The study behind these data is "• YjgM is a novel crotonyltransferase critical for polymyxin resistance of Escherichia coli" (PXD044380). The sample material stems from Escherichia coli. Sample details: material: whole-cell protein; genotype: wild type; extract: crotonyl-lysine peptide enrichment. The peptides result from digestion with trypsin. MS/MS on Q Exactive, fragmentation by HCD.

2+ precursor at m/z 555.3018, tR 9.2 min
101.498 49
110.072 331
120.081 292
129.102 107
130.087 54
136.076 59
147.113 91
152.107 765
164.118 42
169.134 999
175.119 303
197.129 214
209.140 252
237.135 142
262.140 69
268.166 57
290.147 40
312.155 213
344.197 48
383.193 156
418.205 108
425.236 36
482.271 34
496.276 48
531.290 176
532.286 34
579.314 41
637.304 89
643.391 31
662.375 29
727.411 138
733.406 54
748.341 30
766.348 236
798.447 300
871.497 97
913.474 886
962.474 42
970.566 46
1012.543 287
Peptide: PVDAK[Crotonyl]IQDR, very likely, 90%
Modifications: crotonylation on K5 | Chemical formula: C48H80N14O16 | Precursor mass error: +1.2 ppm | Explained intensity: 56% | Bonds covered: 8 of 8 | Protein's organism: Escherichia coli | Order not shown by the fragments: none
Annotation: 169.134 [a(2)], 913.474 [y(7)], 175.119 [y(1)], 798.447 [y(6)], 1012.543 [y(8)], 197.129 [b(2)], 312.155 [b(3)], 531.290 [y(4)], 383.193 [b(4)], 727.411 [y(5)], 418.205 [y(3)], 268.166 [internal AK[Crotonyl]], 496.276 [internal DAK[Crotonyl]I], 579.314 [b(5)], 290.147 [y(2)]